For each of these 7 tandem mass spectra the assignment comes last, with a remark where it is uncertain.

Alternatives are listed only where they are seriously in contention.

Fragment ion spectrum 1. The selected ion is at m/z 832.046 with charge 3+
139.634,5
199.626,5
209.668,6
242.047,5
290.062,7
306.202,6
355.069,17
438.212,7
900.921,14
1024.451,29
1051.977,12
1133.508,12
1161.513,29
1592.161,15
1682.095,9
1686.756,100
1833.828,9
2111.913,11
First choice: EVYSESIGPEEIHSTSNETETR
Match confidence: 60%
Could also be: other (40%)
Assigned peaks: 1024.451 (y9), 1051.977 (y19^2+), 1133.508 (y20^2+), 1161.513 (y10), 1686.756 (y15)

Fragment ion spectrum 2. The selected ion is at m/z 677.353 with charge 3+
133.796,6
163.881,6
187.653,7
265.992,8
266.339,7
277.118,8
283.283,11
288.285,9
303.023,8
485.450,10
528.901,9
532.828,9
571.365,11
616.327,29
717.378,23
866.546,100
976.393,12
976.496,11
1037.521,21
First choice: GHLSVSDLLDYITPDSGIK
Match confidence: 60%
Could also be: other (40%)
Assigned peaks: 616.327 (y6), 717.378 (y7), 976.496 (y9-17), 1037.521 (b10)

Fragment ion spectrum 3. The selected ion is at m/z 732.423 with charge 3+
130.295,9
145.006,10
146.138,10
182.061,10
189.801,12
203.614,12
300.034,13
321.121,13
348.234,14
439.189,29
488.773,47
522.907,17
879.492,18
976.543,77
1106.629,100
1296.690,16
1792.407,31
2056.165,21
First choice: VLNAVRDPAIGIPLSIQQYK
Match confidence: 60%
Could also be: other (40%)
Assigned peaks: 488.773 (y8^2+), 879.492 (y7), 976.543 (y8), 1106.629 (b11)

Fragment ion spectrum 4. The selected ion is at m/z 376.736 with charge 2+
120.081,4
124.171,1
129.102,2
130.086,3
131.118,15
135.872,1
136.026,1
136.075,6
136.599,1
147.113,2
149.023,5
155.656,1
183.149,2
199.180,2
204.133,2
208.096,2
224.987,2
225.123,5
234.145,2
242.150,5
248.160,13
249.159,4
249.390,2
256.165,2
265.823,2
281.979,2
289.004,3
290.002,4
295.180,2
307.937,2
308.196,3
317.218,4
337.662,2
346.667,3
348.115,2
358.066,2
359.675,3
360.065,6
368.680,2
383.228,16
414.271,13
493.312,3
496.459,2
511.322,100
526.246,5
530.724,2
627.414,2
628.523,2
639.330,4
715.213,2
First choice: LQPPLGK
Match confidence: 99%
Elemental formula: C35H61N9O9
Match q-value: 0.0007
Assigned peaks: 129.102 (y1-18), 130.086 (y1-17), 147.113 (y1), 204.133 (y2), 225.123 (b2-17), 242.150 (b2), 256.165 (y5^2+), 308.196 (int. PPL), 317.218 (y3), 414.271 (y4), 511.322 (y5)

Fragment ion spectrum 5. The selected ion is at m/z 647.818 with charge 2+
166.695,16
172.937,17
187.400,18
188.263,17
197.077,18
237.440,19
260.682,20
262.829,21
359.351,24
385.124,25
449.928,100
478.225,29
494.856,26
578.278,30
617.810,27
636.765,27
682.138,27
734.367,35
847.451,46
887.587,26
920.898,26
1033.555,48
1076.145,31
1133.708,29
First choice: NM(ox)SVIGVTGTDGK
Match confidence: 90%
Elemental formula: C52H91N15O21S
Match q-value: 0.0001
Assigned peaks: 578.278 (y6), 734.367 (y8), 847.451 (y9), 1033.555 (y11)

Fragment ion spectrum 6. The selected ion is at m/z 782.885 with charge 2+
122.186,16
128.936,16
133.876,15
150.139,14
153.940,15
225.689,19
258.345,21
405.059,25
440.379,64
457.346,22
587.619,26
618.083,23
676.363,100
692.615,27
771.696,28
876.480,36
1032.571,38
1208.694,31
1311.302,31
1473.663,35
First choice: WDSGSGVSLPADFVK
Match confidence: 60%
Could also be: other (40%)
Assigned peaks: 676.363 (y6), 876.480 (y8), 1032.571 (y10)

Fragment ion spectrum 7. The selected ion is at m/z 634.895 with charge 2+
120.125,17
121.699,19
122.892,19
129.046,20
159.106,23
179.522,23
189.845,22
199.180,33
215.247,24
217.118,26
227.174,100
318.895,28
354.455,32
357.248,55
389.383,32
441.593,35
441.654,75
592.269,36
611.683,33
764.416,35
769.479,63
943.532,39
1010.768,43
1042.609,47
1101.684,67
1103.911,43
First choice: LLVSSPTTLPLK
Match confidence: 90%
Elemental formula: C59H105N13O17
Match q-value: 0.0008
Assigned peaks: 199.180 (a2), 227.174 (b2), 357.248 (y3), 769.479 (y7), 943.532 (y9), 1042.609 (y10)

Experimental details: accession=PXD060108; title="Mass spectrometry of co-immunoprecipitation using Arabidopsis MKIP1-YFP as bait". Origin (species): Arabidopsis thaliana. The proteins were cleaved with trypsin. These spectra were measured on Q Exactive. The software merged each recognised isotope cluster into one peak at charge 1.